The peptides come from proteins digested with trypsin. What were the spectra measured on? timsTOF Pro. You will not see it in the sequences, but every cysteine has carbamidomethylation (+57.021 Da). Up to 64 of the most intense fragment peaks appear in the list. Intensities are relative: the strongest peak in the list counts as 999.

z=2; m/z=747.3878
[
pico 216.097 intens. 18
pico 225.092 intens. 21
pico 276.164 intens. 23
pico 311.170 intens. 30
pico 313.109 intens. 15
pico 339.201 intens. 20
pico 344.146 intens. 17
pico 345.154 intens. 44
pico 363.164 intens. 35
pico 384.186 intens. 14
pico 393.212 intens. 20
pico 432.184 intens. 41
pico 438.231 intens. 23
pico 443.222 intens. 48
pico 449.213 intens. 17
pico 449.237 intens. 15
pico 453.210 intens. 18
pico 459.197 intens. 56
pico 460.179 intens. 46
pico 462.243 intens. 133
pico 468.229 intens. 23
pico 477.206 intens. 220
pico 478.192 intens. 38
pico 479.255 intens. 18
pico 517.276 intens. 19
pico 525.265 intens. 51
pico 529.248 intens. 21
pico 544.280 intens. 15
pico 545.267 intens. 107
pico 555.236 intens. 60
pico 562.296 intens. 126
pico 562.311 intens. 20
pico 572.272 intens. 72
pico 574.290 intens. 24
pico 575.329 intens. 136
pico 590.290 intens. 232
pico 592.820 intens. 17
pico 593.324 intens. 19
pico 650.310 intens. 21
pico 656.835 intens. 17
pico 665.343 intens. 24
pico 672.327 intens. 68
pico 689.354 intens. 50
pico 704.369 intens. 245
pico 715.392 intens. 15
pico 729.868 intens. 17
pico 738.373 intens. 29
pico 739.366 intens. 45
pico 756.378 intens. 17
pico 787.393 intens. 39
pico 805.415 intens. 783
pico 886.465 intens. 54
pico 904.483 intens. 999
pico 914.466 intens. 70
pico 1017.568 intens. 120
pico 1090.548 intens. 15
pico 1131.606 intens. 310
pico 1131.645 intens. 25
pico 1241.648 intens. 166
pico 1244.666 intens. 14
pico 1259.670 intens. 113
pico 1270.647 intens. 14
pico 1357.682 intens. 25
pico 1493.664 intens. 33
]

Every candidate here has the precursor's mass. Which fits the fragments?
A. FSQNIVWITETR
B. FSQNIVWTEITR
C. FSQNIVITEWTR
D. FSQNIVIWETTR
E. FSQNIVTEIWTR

E; FSQNIVTEIWTR.

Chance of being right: 99%
Peaks accounted for: 276.164 -> y2; 462.243 -> y3; 575.329 -> y4; 704.369 -> y5; 805.415 -> y6; 904.483 -> y7; 1017.568 -> y8; 1131.606 -> y9; 1259.670 -> y10; 363.164 -> b3; 477.206 -> b4; 590.290 -> b5; 689.354 -> b6; 886.465 -> y7-H2O; 1241.648 -> y10-H2O; 665.343 -> y11-NH3++; 345.154 -> b3-H2O; 459.197 -> b4-H2O; 460.179 -> b4-NH3; 672.327 -> b6-NH3; 449.213 -> a4; 562.296 -> a5; 738.373 -> parent-H2O++; 216.097 -> int. SQ; 443.222 -> int. SQNI